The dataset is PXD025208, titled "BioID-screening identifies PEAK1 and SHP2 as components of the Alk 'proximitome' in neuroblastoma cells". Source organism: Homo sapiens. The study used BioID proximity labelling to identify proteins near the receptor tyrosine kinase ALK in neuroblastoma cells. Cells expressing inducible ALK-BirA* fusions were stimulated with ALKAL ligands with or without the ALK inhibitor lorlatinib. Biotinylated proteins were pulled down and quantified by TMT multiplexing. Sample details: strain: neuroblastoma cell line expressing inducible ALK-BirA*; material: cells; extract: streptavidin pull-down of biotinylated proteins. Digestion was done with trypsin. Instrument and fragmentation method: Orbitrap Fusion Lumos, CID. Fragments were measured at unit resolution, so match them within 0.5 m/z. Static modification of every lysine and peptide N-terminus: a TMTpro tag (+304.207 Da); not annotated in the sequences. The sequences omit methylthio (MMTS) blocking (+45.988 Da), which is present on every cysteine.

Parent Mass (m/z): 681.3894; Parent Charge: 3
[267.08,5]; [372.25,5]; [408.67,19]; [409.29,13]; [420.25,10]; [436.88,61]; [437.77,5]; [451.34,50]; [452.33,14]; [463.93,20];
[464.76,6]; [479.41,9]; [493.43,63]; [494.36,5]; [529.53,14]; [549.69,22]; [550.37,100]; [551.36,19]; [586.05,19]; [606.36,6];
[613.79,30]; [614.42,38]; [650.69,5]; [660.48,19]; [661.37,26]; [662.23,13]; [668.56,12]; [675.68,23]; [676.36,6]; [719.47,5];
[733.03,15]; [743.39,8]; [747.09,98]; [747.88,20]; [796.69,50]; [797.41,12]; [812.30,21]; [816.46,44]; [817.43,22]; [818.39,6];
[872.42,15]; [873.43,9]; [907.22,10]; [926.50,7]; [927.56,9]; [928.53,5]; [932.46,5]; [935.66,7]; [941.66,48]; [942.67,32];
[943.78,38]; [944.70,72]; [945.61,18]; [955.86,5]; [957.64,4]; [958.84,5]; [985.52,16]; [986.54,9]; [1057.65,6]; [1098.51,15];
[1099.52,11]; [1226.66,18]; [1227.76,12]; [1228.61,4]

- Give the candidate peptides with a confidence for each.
  DVSHEIIQHEVK
Est. probability: 0.99

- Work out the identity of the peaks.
  372.25 = b4++; 408.67 = y4++; 420.25 = b1+; 436.88 = b5++; 451.34 = y1+; 452.33 = y1+ 13C; 493.43 = b6++; 529.53 = y6++; 549.69 = b7++; 550.37 = y2+; 551.36 = y2+ 13C; 586.05 = y7++; 606.36 = b3+; 613.79 = b8++; 650.69 = y8++; 661.37 = y3-H2O+; 662.23 = y3-H2O+ 13C; 675.68 = parent-H2O+++; 743.39 = b4+; 747.09 = b10++; 796.69 = b11++; 812.30 = y11++; 816.46 = y4+; 817.43 = y4+ 13C; 872.42 = b5+; 873.43 = b5+ 13C; 926.50 = y5-H2O+; 927.56 = y5-NH3+; 928.53 = y5-NH3+ 13C; 944.70 = y5+; 945.61 = y5+ 13C; 985.52 = b6+; 986.54 = b6+ 13C; 1057.65 = y6+; 1098.51 = b7+; 1099.52 = b7+ 13C; 1226.66 = b8+; 1227.76 = b8+ 13C

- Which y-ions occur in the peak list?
  y1, y2, y4, y5, y6, y7, y8 and y11.

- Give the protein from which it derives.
  E3 ubiquitin-protein ligase RBBP6 (RBBP6, Q7Z6E9), residues 1379 to 1390.